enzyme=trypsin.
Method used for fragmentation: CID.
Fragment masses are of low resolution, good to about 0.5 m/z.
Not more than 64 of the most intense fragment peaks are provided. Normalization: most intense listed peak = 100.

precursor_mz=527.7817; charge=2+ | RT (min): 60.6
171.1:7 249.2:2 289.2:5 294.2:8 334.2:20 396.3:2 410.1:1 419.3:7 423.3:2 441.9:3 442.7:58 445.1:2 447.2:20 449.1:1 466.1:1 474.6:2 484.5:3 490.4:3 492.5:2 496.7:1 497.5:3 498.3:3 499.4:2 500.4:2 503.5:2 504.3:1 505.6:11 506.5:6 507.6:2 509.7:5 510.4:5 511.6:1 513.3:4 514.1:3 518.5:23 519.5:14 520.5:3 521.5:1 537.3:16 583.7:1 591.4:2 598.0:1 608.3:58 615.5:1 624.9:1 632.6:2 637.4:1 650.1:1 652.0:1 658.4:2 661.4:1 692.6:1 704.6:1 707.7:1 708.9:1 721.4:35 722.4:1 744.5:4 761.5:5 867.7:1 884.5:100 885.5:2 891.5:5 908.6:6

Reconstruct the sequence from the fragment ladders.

With a charge of 2+, the precursor at m/z 527.7817 amounts to 1053.549 Da as a neutral molecule.

From the C-terminus, the y series, with water plus one proton (19.018) as its origin:
y2 294.2: +275.2 = a gap that fits C(+57.02) + D, or F + K/Q, or K/Q + M(+15.99) (order open)
y3 423.3: +129.1 = E
y4 537.3: +114.0 = N
y5 608.3: +71.0 = A
y6 721.4: +113.1 = L/I
y7 884.5: +163.1 = Y
Intact peptide (MH+) less the final y ion: 170.1 = a gap that fits A + V, or G + L/I (order open)

Reading the b ions from the N-terminus, with a proton (1.007) as the start:
b2 171.1: +170.1 = a gap that fits A + V, or G + L/I (order open)
b3 334.2: +163.1 = Y
b4 447.2: +113.0 = L/I
b ion 761.5: +314.3 = a gap that fits K/Q + W (order open)
b ion 908.6: +147.1 = F
Step from the final b ion to the whole peptide (MH+ - H2O): 127.9 = K/Q

These singly charged ions give only part of the sequence: <170.1>YLANEF(K/Q). L is written for L/I.

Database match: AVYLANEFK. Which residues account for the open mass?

Gap 170.1 -> AV (170.106)
Peptide mass: 1053.549 Da (calculated).

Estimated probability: 99%
Assignments: 884.5 -> y7; 442.7 -> y7²⁺; 608.3 -> y5; 721.4 -> y6; 334.2 -> b3; 447.2 -> b4; 537.3 -> y4; 294.2 -> y2; 419.3 -> a4; 171.1 -> b2; 908.6 -> b8; 891.5 -> b8-NH3; 761.5 -> b7; 744.5 -> b7-NH3; 490.4 -> a5; 885.5 -> y7 iso1; 423.3 -> y3; 722.4 -> y6 iso1